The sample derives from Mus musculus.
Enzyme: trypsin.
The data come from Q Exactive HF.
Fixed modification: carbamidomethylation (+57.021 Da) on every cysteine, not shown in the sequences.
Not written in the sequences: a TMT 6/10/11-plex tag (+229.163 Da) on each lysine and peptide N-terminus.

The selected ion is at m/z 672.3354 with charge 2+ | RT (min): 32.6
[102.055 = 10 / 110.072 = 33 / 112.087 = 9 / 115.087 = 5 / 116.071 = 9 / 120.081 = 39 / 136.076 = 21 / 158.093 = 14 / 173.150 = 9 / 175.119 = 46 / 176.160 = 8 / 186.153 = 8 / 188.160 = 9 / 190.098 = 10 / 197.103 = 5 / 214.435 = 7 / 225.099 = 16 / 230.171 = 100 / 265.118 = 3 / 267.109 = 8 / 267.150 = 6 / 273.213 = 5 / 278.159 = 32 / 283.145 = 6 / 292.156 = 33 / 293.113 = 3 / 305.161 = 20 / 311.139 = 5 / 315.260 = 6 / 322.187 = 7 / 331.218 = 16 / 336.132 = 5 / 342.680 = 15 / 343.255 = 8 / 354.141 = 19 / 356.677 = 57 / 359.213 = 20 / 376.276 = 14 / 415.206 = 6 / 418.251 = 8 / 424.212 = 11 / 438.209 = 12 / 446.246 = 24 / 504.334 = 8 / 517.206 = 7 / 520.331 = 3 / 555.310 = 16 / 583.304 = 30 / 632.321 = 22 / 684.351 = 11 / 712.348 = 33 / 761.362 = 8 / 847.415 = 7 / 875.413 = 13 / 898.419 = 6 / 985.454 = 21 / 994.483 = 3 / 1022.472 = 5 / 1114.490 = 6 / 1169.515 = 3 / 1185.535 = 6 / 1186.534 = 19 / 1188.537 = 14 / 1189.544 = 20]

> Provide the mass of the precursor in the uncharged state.
1342.656 Da; that is (m/z − 1.00728) times 2.

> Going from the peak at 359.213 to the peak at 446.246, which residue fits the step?
The gap amounts to 87.033; the matching residue is serine (S) at residue mass 87.032.

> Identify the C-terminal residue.
Residue: arginine (R).

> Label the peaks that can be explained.
175.119 -> y1 | 322.187 -> y2 | 632.321 -> y4 | 761.362 -> y5 | 898.419 -> y6 | 985.454 -> y7 | 359.213 -> b1 | 446.246 -> b2 | 583.304 -> b3 | 712.348 -> b4 | 356.677 -> b4²⁺ | 875.413 -> b5 | 438.209 -> b5²⁺ | 1022.472 -> b6 | 158.093 -> y1-NH3 | 305.161 -> y2-NH3 | 331.218 -> a1 | 418.251 -> a2 | 555.310 -> a3 | 684.351 -> a4 | 847.415 -> a5 | 994.483 -> a6 | 197.103 -> internal-SH-CO | 225.099 -> internal-SH | 265.118 -> internal-EY-CO | 267.109 -> internal-HE | 283.145 -> internal-YF-CO | 293.113 -> internal-EY | 311.139 -> internal-YF | 336.132 -> internal-SHE-H2O | 354.141 -> internal-SHE | 517.206 -> internal-SHEY | 102.055 -> imm(E) | 110.072 -> imm(H) | 112.087 -> imm(R-NH3) | 120.081 -> imm(F) | 136.076 -> imm(Y) | 230.171 -> cleaved tag

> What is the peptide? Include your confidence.
ESHEYFFR
Confidence: 0.99
Could also be: none in contention

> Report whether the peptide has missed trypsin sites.
No missed cleavages.

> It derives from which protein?
Titin (Ttn, A2ASS6), residues 28228 to 28235.